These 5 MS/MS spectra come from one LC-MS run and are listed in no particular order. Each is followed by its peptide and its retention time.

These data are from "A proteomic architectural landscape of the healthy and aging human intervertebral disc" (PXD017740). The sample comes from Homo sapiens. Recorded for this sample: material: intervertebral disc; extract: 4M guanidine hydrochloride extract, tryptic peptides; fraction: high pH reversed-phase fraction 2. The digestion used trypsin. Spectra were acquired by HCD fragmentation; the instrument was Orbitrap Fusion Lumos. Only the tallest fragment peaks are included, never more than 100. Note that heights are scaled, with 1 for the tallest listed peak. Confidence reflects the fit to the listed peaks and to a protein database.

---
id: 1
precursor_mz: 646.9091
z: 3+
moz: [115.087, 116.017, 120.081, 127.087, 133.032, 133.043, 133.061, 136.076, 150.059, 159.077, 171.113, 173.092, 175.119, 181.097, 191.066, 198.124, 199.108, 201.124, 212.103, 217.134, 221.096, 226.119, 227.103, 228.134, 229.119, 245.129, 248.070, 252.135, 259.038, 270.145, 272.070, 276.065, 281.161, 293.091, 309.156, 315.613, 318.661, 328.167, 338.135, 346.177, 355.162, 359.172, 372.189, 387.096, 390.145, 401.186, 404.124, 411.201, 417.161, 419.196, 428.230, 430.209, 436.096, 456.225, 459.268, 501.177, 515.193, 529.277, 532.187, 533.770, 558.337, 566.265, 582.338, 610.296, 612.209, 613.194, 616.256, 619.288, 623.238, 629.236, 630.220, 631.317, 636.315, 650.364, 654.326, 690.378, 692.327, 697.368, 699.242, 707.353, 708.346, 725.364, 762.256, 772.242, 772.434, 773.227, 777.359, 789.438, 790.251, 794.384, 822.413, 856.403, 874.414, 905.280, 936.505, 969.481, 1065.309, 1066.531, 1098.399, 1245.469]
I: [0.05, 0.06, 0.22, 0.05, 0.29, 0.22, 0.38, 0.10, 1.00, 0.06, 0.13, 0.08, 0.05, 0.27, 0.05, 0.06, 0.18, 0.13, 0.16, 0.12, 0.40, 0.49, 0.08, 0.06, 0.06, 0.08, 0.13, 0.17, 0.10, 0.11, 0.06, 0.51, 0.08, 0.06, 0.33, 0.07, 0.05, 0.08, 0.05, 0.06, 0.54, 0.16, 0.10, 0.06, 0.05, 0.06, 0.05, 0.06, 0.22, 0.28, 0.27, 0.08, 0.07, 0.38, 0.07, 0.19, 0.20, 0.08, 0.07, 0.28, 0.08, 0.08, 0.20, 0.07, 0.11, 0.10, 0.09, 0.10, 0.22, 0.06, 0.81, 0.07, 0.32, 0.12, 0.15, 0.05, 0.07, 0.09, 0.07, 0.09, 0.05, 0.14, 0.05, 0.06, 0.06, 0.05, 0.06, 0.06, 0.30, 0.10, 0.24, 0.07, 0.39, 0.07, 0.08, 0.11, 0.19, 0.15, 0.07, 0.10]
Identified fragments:
y1 +M	150.059
y2 +A	221.096
y4 +PT	419.196
y5 +F	566.265
y7 +PN	777.359
y8 +P	874.414
b2 +DC(cam)	276.065
b4 +PQ	501.177
b5 +E	630.220
b6 +C(cam)	790.251
b7 +D	905.280
b8 +C(cam)	1065.309
y4-H2O	401.186
y8-H2O	856.403
b5-H2O	612.209
b5-NH3	613.194
b6-H2O	772.242
b6-NH3	773.227
a2	248.070
a6	762.256
internal-PTA-H2O	252.135
internal-PTA	270.145
internal-PPN	309.156
internal-FPT-H2O	328.167
internal-FPT	346.177
internal-PQE	355.162
internal-PNF	359.172
internal-C(cam)DC(cam)	436.096
internal-PPNF	456.225
internal-C(cam)PQE	515.193
internal-PPNFPT	654.326
imm F	120.081
imm C(cam)	133.043
Assignment: DC(cam)PQEC(cam)DC(cam)PPNFPTAM - 99%
RT (min): 116.2

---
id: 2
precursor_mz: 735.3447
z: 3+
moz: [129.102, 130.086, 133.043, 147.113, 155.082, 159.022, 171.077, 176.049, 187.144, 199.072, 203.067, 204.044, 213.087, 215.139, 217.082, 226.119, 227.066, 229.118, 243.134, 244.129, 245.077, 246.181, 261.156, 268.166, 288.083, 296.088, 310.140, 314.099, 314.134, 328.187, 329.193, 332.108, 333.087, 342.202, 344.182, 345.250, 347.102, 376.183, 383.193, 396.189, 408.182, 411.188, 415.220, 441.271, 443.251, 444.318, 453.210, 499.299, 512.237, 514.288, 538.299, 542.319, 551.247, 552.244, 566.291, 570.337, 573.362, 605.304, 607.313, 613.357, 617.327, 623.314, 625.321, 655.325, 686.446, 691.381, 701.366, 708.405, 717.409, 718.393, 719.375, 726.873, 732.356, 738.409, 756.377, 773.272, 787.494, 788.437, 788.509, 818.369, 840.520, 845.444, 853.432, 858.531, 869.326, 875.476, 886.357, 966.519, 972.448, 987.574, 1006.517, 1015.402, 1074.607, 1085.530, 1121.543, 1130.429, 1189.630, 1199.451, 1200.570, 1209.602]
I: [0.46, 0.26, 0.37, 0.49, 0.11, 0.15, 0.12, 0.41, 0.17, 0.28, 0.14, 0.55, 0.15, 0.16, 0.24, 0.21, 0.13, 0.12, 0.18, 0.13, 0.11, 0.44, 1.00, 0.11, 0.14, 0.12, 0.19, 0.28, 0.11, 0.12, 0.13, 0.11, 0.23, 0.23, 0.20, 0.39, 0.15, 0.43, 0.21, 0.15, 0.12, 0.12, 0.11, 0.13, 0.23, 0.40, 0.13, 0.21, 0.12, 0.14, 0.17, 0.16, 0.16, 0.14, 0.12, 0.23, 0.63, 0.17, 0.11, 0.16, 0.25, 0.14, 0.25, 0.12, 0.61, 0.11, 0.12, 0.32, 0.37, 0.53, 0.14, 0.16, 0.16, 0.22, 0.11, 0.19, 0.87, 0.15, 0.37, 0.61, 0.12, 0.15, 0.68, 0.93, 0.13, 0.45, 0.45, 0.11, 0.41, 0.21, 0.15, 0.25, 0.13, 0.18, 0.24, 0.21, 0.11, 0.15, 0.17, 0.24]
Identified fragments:
y1 +K	147.113
y2 +V	246.181
y3 +V	345.250
y4 +V	444.318
y5 +E	573.362
y6 +L	686.446
y7 +T	787.494
y8 +A	858.531
y9 +E	987.574
y10 +S	1074.607
y11 +D	1189.630
b1 +(carb)-C(cam)	204.044
b2 +E	333.087
b6	773.272
b7 +I	886.357
b8 +E	1015.402
b9 +D	1130.429
y1-H2O	129.102
y1-NH3	130.086
y8-H2O	840.520
b10-H2O	1199.451
a1	176.049
internal-EDS-H2O	314.099
internal-EVV	328.187
internal-EDS	332.108
internal-LEV	342.202
internal-TLE	344.182
internal-EATL	415.220
internal-LEVV	441.271
internal-TLEV	443.251
imm C(cam)	133.043
Assignment: (carb)-C(cam)EVM(ox)HGIEDSEATLEVVVK - 85%
RT (min): 125.5

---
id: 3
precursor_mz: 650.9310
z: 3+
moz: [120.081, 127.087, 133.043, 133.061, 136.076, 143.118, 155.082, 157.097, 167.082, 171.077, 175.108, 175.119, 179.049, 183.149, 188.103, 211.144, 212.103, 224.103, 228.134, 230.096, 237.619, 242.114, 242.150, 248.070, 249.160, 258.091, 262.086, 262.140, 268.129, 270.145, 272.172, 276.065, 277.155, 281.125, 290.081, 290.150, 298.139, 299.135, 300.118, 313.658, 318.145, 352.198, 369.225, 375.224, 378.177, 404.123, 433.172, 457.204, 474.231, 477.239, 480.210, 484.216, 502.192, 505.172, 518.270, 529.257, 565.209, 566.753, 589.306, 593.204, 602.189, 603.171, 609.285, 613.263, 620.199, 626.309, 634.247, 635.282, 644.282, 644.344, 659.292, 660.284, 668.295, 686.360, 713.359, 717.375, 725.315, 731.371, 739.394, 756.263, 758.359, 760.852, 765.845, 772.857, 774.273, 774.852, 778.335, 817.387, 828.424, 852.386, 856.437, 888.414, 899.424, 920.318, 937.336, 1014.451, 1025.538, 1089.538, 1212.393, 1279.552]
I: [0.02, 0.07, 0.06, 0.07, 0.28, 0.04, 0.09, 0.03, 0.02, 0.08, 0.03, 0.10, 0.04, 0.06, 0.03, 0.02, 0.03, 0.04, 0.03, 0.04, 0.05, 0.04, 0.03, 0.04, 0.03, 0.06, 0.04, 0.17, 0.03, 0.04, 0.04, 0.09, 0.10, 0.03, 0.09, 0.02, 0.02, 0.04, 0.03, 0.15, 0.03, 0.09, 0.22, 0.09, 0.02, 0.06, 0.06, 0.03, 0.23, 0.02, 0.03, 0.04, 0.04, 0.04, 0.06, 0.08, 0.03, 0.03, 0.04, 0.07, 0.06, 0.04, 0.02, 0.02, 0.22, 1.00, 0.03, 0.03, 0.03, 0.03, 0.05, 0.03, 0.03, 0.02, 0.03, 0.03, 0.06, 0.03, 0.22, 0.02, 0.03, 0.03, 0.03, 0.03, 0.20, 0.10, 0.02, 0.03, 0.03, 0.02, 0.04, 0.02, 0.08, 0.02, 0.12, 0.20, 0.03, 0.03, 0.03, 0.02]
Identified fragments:
y1 +R	175.119
y2 +P	272.172
y3 +P	369.225
y4 +C(cam)	529.257
y5 +P	626.309
y5++	313.658
y6 +L	739.394
y7 +C(cam)	899.424
y8 +N(deam)	1014.451
b2 +C(cam)E	290.081
b3 +N	404.123
b4 +T	505.172
b5 +D	620.199
b7 +PG	774.273
b8 +Y	937.336
b10 +N(deam)C(cam)	1212.393
y3-NH3	352.198
y5-NH3	609.285
b5-H2O	602.189
b5-NH3	603.171
b7-H2O	756.263
b8-NH3	920.318
a1	133.043
a2	262.086
internal-PG-CO	127.087
internal-PG	155.082
internal-LP-CO	183.149
internal-LP	211.144
internal-PC(cam)-CO	230.096
internal-N(deam)C(cam)-CO	248.070
internal-PC(cam)	258.091
internal-N(deam)C(cam)	276.065
internal-PGY	318.145
internal-DPGY	433.172
internal-PGYN(deam)C(cam)	593.204
imm Y	136.076
Assignment: C(cam)ENTDPGYN(deam)C(cam)LPC(cam)PPR - 99%
RT (min): 66.9

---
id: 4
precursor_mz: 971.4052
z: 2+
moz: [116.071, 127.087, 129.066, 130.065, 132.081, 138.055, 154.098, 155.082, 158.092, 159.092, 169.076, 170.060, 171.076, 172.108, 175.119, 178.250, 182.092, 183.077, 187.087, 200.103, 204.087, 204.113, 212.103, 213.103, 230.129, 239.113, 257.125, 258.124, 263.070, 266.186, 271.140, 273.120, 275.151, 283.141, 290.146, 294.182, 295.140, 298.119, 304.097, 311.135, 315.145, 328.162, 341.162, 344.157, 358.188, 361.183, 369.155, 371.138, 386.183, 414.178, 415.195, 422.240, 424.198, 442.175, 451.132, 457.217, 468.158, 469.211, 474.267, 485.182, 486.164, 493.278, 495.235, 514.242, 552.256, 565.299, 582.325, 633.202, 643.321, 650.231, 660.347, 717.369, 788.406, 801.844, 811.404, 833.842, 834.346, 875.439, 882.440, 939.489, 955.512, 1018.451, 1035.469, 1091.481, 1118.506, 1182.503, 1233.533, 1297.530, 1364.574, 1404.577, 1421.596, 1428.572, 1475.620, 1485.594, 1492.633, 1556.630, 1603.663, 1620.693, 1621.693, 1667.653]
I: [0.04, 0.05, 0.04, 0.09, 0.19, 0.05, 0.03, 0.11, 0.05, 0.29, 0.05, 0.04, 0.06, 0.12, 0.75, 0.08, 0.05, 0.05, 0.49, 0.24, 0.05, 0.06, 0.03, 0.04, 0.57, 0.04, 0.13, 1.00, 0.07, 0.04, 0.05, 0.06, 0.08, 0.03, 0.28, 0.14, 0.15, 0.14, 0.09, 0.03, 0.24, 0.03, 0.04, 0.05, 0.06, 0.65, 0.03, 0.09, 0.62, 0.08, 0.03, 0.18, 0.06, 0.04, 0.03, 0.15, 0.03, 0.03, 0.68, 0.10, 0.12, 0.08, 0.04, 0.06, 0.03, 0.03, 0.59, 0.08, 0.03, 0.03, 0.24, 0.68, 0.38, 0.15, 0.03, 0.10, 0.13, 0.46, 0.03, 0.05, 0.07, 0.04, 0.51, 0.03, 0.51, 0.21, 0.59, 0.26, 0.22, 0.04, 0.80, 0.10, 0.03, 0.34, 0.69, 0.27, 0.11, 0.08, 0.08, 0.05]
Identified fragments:
y1 +R	175.119
y2 +D	290.146
y3 +A	361.183
y4 +L	474.267
y5 +W	660.347
y6 +G	717.369
y7 +A	788.406
y8 +S	875.439
y9 +C(cam)	1035.469
y10 +M(ox)	1182.503
y11 +D	1297.530
y12 +M	1428.572
y13 +G	1485.594
y14 +A	1556.630
b2 +AW	258.124
b3 +Q	386.183
b4 +A	457.217
b5 +G	514.242
y1-NH3	158.092
y2-NH3	273.120
y3-NH3	344.157
y5-NH3	643.321
y9-NH3	1018.451
y10-CH4SO	1118.506
y11-CH4SO	1233.533
y12-CH4SO	1364.574
y13-CH4SO	1421.596
y14-CH4SO	1492.633
y15-CH4SO	1620.693
y15-NH3	1667.653
y15-H2O++	833.842
b3-NH3	369.155
a2	230.129
a3	358.188
internal-AG	129.066
internal-QA-CO	172.108
internal-QA	200.103
internal-QAG	257.125
internal-DM(ox)	263.070
internal-GMD	304.097
internal-WQ	315.145
internal-GMDM(ox)	451.132
imm W	159.092
y15-H2O++ M+1	834.346
y15-CH4SO M+1	1621.693
Assignment: AWQAGMDM(ox)C(cam)SAGWLADR - 99%
RT (min): 103.8

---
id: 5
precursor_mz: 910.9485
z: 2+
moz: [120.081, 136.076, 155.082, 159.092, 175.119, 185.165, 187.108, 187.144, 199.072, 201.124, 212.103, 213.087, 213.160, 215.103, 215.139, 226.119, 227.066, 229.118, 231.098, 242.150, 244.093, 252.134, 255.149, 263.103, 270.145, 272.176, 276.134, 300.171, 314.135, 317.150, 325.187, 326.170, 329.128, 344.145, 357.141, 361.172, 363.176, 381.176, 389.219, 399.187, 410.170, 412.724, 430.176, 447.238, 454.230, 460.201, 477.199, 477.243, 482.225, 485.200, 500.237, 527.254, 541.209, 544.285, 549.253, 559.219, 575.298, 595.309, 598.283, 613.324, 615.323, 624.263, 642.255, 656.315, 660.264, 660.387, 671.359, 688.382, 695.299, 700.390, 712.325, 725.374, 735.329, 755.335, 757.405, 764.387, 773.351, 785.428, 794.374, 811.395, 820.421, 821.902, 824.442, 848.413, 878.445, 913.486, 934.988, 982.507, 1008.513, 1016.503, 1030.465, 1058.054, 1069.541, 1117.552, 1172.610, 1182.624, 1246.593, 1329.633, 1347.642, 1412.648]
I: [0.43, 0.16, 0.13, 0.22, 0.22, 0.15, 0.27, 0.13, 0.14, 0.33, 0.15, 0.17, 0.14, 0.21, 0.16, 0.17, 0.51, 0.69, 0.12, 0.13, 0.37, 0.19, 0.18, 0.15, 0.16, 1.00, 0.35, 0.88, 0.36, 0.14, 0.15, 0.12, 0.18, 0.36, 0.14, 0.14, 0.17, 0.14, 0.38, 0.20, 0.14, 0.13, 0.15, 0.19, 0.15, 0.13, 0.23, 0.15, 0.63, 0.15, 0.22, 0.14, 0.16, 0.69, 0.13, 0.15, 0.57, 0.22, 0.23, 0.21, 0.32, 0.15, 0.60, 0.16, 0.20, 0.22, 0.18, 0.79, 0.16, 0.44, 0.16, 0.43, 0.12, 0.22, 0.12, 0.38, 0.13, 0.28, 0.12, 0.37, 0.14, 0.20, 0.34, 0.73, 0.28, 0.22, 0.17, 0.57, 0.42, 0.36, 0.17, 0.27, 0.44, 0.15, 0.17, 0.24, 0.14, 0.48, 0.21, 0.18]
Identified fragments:
y3 +VEN	361.172
b2 +WI	300.171
b3 +F	447.238
b4 +Q	575.298
b5 +I	688.382
b6 +C(cam)	848.413
b8 +PA	1016.503
b9 +T	1117.552
b10 +E	1246.593
b11 +T	1347.642
y2-H2O	244.093
y3-NH3	344.145
b5-NH3	671.359
b11-H2O	1329.633
a2	272.176
a5	660.387
a6	820.421
internal-PAT-H2O	252.134
internal-PAT	270.145
internal-C(cam)PA	329.128
internal-IFQ	389.219
internal-PATE	399.187
internal-C(cam)PAT	430.176
internal-PATET	500.237
internal-FQIC(cam)	549.253
internal-PATETI	613.324
imm F	120.081
imm W	159.092
Assignment: WIFQIC(cam)PATETIVEN - 99%
RT (min): 152.6